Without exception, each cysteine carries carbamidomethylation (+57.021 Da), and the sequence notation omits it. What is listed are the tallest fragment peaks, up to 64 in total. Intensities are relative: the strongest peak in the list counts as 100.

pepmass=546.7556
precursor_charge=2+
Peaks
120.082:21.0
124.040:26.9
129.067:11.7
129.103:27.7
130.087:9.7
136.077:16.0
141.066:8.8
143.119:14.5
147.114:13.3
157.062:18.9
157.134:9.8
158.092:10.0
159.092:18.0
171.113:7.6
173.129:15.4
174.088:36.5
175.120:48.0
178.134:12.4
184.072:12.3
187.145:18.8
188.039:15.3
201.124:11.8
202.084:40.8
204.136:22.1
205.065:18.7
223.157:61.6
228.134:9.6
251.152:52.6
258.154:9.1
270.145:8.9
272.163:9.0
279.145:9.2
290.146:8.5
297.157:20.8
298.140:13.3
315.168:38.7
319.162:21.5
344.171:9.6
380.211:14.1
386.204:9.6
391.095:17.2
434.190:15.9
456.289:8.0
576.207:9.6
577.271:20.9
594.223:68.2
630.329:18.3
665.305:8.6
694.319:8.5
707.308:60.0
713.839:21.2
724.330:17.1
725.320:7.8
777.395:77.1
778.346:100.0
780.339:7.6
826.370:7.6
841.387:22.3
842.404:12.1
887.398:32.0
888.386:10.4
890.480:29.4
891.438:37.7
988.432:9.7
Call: NSLAICDDGK 99%
Modifications: only the fixed ones; Formula: C43H73N13O18S; Calculated monoisotopic mass: 1091.4917 Da; Mass error: +4.5 ppm; Bond coverage: 8 of 9; Neutral mass: 1091.497 Da; Residues whose order the peaks leave open: N1-S2
Fragment ions:
778.346 y7
594.223 y5
707.308 y6
202.084 b2
315.168 b3
891.438 y8
174.088 a2
129.103 y1-H2O
204.136 y2
319.162 y3
297.157 b3-H2O
391.095 int. CDD
434.190 y4
147.114 y1
298.140 b3-NH3
184.072 b2-H2O
130.087 y1-NH3
386.204 b4
576.207 y5-H2O
272.163 int. SLA

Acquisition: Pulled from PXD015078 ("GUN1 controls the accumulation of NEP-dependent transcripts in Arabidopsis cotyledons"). In terms of species, the sample is from Arabidopsis thaliana. Recorded for this sample: strain: Col-0; genotype: wild type; material: seedlings (cotyledons); treatment: lincomycin; time: 6 days after sowing; extract: soluble protein fraction. Protein digestion was performed with trypsin. Instrument of acquisition: Q Exactive.